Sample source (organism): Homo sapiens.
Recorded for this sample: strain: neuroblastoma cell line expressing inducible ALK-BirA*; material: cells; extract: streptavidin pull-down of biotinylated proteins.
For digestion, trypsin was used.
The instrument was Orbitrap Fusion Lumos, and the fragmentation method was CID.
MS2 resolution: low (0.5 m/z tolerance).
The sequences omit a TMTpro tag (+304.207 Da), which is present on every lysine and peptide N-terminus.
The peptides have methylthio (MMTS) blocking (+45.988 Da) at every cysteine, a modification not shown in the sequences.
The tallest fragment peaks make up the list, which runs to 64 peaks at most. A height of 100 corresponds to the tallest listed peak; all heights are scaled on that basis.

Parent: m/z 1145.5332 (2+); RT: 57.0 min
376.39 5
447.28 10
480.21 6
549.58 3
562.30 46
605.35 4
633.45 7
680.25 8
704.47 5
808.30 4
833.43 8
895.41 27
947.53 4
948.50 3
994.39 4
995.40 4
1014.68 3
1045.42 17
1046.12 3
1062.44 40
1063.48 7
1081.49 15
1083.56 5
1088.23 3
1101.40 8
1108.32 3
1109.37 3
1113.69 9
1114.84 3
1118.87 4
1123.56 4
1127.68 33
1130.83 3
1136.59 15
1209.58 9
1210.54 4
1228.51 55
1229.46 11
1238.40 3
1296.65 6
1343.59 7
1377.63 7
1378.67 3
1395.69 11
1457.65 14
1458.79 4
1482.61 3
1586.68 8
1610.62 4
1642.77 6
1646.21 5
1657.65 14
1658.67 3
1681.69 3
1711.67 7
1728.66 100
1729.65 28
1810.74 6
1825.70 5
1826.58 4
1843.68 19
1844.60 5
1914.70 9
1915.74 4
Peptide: AAN[Deamidated]AAENDFSVSQAEMSSR, 99%
PTMs: deamidation on N3
Molecular formula: C87[13C]7H149N25[15N]2O37S
Calculated mass: 2289.0504 Da
Share of listed intensity explained: 82%
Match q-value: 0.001
Precursor neutral mass: 2289.052 Da
Order taken from the database: M16-R19
Peak labels: 1728.66 y16, 1228.51 y11, 562.30 b3, 1062.44 b8, 1729.65 y16 iso1, 895.41 y8, 1843.68 y17, 1045.42 b8-17, 1136.59 precursor-18^2, 1081.49 y10, 1457.65 y13, 1657.65 y15, 1395.69 b11, 1229.46 y11 iso1, 447.28 b2, 1914.70 y18, 1209.58 b9, 833.43 b6, 1586.68 y14, 680.25 y6, 1711.67 y16-17, 1377.63 b11-18, 633.45 b4, 1343.59 y12, 1296.65 b10, 480.21 y4, 1810.74 b15, 704.47 b5, 1825.70 y17-18, 1844.60 y17 iso1, 1915.74 y18 iso1, 947.53 b7, 1610.62 b13, 1458.79 y13 iso1, 1826.58 y17-18 iso1, 605.35 a4, 808.30 y7, 994.39 y9, 1658.67 y15 iso1, 1681.69 b14, 1482.61 b12, 948.50 b7 iso1